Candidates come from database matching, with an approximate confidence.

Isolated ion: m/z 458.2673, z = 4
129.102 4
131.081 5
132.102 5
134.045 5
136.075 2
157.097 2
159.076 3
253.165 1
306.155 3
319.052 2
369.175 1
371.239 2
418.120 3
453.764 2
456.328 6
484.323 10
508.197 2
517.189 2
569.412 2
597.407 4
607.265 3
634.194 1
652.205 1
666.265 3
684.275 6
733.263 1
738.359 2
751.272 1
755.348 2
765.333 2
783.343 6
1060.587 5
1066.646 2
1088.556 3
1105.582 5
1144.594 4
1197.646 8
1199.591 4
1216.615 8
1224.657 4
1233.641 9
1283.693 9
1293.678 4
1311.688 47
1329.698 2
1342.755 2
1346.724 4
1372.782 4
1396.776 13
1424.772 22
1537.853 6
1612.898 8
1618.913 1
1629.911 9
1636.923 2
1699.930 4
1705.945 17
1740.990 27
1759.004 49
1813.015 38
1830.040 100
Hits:
1) IRTLLQARNFERNKA [0.99]
Chemical formula: C79H136N28O22 | Monoisotopic mass: 1829.0384 Da | Error: +0.9 ppm | Intensity explained: 39% | Bonds covered: 8 of 14 | From protein: C-C chemokine receptor type 7 (CCR7, P32248) | Protein positions: 247-261 | Organism: Homo sapiens | Residues the ladder does not order: I1-T3, A7-N9, F10-E11, R12-N13
Labelled peaks:
129.102 4 ?
131.081 5 ?
132.102 5 ?
134.045 5 ?
136.075 2 ?
157.097 2 ?
159.076 3 ?
253.165 1 b2-NH3
306.155 3 ?
319.052 2 ?
369.175 1 ?
371.239 2 b3
418.120 3 ?
453.764 2 prec-H2O 4+
456.328 6 a4
484.323 10 b4
508.197 2 ?
517.189 2 ?
569.412 2 a5
597.407 4 b5
607.265 3 ?
634.194 1 ?
652.205 1 ?
666.265 3 ?
684.275 6 ?
733.263 1 ?
738.359 2 ?
751.272 1 ?
755.348 2 ?
765.333 2 ?
783.343 6 ?
1060.587 5 ?
1066.646 2 b9
1088.556 3 y9-NH3
1105.582 5 y9
1144.594 4 ?
1197.646 8 ?
1199.591 4 ?
1216.615 8 y10-NH3
1224.657 4 ?
1233.641 9 y10
1283.693 9 ?
1293.678 4 ?
1311.688 47 ?
1329.698 2 y11-NH3
1342.755 2 b11
1346.724 4 y11
1372.782 4 ?
1396.776 13 ?
1424.772 22 ?
1537.853 6 ?
1612.898 8 b13
1618.913 1 ?
1629.911 9 ?
1636.923 2 ?
1699.930 4 y14-NH3
1705.945 17 ?
1740.990 27 b14
1759.004 49 ?
1813.015 38 ?
1830.040 100 prec

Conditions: The study's record names Homo sapiens and Human immunodeficiency virus 1. Sample conditions: strain: CD4.221-C*12:02; material: B lymphoblastoid cells; treatment: HIV-1 NL4-3 infection; genotype: virus wild type; time: 3 days post infection; extract: HLA class I peptides (W6/32 immunoprecipitation); fraction: odd fraction pool. No protease was added before measurement. Spectrometer: Q Exactive HF.